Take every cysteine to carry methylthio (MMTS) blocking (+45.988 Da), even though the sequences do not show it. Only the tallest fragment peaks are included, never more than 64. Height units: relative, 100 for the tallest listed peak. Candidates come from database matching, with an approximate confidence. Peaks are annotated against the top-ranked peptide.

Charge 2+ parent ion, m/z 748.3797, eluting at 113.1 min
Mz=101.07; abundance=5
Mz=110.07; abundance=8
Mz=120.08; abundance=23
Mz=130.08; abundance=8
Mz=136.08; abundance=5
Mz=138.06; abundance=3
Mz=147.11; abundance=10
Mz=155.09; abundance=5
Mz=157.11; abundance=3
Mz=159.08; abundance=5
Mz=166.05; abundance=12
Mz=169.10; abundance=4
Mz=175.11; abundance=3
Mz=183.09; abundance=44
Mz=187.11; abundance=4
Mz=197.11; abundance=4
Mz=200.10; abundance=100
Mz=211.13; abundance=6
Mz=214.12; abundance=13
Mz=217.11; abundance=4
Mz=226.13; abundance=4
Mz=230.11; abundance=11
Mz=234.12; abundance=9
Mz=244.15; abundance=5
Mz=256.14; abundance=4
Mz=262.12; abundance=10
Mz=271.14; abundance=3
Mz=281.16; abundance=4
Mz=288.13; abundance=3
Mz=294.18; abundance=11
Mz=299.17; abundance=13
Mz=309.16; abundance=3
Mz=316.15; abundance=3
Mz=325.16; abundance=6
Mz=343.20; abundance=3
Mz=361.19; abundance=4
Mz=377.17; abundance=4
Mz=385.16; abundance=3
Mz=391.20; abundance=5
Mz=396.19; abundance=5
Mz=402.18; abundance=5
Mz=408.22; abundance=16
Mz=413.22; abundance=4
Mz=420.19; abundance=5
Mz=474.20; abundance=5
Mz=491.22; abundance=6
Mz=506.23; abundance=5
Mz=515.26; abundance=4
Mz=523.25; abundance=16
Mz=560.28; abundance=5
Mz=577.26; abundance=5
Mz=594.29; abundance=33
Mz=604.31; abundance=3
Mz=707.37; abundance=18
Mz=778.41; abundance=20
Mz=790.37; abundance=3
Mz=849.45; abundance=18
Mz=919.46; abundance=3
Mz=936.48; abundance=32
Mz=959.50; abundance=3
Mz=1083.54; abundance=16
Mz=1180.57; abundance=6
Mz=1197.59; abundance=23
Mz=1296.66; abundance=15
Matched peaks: 294.18: y2 +FK | 408.22: y3 +N | 523.25: y4 +D | 594.29: y5 +A | 707.37: y6 +I | 778.41: y7 +A | 849.45: y8 +A | 936.48: y9 +S | 1083.54: y10 +F | 1197.59: y11 +N | 1296.66: y12 +V | 200.10: b2 +AQ | 299.17: b3 +V | 413.22: b4 +N | 560.28: b5 +F | 391.20: y3-NH3 | 506.23: y4-NH3 | 577.26: y5-NH3 | 919.46: y9-NH3 | 1180.57: y11-NH3 | 281.16: b3-H2O | 214.12: internal-VN | 234.12: internal-NF-CO | 262.12: internal-NF | 343.20: internal-SAAI | 361.19: internal-VNF | 101.07: imm(Q) | 120.08: imm(F)
Matches:
#1 AQVNFSAAIADNFK (99%)
Modifications: none
Chemical formula: C67H102N18O21
Error: -1.2 ppm
Cleavages seen: 11 of 13
Precursor neutral mass: 1494.745 Da

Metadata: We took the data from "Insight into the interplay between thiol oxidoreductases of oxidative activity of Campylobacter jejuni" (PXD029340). Species of origin: Campylobacter jejuni subsp. jejuni 81116. Periplasmic extracts (TSE osmotic shock), TCA precipitation, TCEP reduction, MMTS blocking, trypsin digestion, Oasis SPE; nanoAcquity UPLC BEH C18 (160 min ACN gradient) coupled to Q Exactive; pooled samples also measured in three m/z ranges. The sample: strain: 81116; genome: CP000814; material: cells; extract: periplasmic proteins (osmotic shock, TCA precipitation); medium: BHI with 5% fetal bovine serum; time: 16-18 h; setting: microaerobic, 37 °C. Protease for the digest: trypsin. Acquired on Q Exactive.